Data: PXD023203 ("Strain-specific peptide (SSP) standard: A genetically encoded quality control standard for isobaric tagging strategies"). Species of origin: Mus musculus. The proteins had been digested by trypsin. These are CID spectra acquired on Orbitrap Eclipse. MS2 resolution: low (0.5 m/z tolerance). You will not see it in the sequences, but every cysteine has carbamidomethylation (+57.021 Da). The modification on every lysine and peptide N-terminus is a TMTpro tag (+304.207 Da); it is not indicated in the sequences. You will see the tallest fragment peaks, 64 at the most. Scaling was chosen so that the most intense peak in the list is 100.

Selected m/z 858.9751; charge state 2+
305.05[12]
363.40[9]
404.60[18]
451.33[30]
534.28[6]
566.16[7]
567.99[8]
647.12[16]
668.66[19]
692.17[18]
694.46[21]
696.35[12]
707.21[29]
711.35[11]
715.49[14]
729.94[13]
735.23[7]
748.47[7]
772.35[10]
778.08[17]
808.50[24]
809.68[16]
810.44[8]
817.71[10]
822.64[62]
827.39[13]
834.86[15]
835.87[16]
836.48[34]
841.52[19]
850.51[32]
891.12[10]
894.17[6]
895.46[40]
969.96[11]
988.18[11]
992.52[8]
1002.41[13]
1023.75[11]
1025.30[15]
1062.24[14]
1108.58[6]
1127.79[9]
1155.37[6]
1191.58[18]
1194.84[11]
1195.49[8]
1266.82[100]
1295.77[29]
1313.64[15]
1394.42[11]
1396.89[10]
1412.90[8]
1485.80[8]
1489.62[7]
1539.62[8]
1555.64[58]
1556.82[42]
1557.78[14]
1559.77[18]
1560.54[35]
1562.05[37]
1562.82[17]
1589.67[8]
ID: VT(+27.99)YQAQQDK (confidence 0.85)
Calculated mass: 1715.9339 Da; Matched intensity: 31%; Backbone bonds with an ion: 5 of 8; Protein match: Microsomal triglyceride transfer protein large subunit (Mttp, O08601); Organism: Mus musculus; Stretches of unproven order: T2-Y3, Q4-A5, Q7-D8
Marked peaks: 404.60 [b1]; 451.33 [y1]; 668.66 [a3]; 694.46 [y3]; 696.35 [b3]; 822.64 [y4]; 895.46 [b5]; 1023.75 [b6]; 1266.82 [b8]; 1295.77 [y8-H2O]; 1313.64 [y8]